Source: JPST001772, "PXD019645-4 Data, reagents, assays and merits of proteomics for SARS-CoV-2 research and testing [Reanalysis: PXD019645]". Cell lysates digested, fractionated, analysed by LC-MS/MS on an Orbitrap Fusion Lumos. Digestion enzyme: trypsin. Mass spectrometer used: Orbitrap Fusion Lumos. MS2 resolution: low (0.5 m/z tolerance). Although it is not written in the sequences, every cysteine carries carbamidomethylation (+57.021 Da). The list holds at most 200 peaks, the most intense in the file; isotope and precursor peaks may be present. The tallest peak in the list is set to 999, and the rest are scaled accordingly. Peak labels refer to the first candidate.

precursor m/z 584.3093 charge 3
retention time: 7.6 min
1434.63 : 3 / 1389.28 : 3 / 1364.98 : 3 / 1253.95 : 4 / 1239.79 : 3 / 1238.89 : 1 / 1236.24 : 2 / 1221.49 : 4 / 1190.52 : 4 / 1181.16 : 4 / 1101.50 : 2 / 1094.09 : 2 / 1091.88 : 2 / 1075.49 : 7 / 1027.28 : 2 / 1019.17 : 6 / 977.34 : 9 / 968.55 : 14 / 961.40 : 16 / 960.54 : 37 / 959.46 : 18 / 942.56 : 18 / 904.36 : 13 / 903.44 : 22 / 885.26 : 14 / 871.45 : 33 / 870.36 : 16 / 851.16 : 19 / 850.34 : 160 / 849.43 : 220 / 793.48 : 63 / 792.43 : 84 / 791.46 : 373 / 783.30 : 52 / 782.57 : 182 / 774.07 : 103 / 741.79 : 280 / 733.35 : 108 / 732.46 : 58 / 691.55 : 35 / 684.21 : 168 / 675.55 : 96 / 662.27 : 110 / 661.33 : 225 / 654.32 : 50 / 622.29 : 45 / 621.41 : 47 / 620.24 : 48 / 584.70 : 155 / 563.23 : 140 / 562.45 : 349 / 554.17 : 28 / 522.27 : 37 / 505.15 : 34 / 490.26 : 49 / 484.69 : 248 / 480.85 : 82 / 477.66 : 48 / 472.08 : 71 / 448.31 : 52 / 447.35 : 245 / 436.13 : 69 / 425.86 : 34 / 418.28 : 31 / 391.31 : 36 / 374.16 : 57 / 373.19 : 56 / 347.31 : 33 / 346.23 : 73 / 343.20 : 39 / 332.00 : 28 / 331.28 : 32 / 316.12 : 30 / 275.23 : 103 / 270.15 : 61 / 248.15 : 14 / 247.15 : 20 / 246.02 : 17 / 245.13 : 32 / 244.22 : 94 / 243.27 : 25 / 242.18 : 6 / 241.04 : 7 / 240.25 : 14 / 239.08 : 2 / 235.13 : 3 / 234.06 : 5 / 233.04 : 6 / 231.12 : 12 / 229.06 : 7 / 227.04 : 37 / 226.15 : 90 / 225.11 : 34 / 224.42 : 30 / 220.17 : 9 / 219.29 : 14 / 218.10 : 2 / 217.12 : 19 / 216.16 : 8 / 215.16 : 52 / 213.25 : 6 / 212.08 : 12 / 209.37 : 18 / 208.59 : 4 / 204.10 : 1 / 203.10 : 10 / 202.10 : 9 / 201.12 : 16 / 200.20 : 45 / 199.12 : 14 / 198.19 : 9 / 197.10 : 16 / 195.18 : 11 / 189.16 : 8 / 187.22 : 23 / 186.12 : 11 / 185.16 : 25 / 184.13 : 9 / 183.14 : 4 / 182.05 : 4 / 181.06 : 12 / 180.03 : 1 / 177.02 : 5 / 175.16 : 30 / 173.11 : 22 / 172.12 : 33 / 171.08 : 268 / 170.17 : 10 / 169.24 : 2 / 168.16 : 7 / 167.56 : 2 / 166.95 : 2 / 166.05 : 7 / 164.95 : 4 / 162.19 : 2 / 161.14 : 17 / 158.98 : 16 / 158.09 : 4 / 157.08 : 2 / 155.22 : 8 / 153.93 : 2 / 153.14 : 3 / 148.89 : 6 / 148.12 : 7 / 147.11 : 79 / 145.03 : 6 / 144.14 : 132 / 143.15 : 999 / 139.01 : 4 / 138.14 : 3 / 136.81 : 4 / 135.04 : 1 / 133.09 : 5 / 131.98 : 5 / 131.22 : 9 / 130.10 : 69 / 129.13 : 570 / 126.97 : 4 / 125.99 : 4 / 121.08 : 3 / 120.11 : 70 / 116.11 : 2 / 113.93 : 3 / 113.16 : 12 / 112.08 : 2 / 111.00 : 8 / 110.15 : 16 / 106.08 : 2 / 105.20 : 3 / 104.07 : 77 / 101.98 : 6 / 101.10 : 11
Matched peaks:
147.11,y1 +K
275.23,y2 +K
346.23,y3 +A
447.35,y4 +T
562.45,y5 +D
661.33,y6 +V
792.43,y7 +M
849.43,y8 +G
684.21,y12²⁺
741.79,y13²⁺ +D
171.08,b2 +GL
270.15,b3 +V
129.13,y1-H2O
732.46,y13-H2O²⁺
143.15,a2
104.07,imm. M
120.11,imm. F
448.31,y4+i
662.27,y6+i
Assignment: GLVDKFNQGMVDTAKK
Estimated probability: 0.99
Runners-up: none in contention
Modifications: none; Elemental formula: C76H127N21O24S; Calculated mass: 1749.9084 Da; Intensity explained: 49%; Neutral mass: 1749.906 Da